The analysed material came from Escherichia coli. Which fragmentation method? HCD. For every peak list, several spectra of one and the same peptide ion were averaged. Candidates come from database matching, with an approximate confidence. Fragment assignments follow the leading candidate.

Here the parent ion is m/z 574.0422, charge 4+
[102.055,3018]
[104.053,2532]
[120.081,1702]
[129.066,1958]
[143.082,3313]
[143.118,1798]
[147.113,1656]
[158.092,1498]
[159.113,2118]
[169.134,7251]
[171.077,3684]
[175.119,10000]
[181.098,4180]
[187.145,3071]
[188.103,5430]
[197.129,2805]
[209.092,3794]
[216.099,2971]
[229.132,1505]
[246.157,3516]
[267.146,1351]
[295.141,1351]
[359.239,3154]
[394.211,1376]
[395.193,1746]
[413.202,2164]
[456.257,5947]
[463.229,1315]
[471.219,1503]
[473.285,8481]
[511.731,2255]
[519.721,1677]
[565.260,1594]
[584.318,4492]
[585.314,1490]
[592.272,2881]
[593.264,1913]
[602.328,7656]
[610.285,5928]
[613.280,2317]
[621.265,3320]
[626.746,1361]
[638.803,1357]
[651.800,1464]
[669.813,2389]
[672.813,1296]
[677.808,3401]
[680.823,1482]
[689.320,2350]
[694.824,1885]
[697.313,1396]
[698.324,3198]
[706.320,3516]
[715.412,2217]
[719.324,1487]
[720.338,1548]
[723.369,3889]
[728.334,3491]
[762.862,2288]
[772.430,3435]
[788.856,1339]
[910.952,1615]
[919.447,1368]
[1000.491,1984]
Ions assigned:
- E immonium, 102.055
- M immonium, 104.053
- y1-NH3, 158.092
- PV-CO internal, 169.134
- y1, 175.119
- a2, 188.103
- PV internal, 197.129
- b2, 216.099
- y2-NH3, 229.132
- y2, 246.157
- b3-H2O, 295.141
- y3, 359.239
- b4-H2O, 394.211
- b4-NH3, 395.193
- PVSE internal, 413.202
- y4-NH3, 456.257
- y4, 473.285
- y5-H2O, 584.318
- y5-H2O M+1, 585.314
- y5, 602.328
- b6-H2O, 610.285
- y11++, 613.280
- y6, 715.412
- b7-H2O, 723.369
- y7, 772.430
- y9-NH3, 1000.491
Best match: NTPVSELITLGENMGLENLAR with a sodium ion in place of a proton (+21.982 Da) (unlocalised)
P(correct): 99%
From protein: Transcription termination factor Rho (rho, P0AG30); Organism: Escherichia coli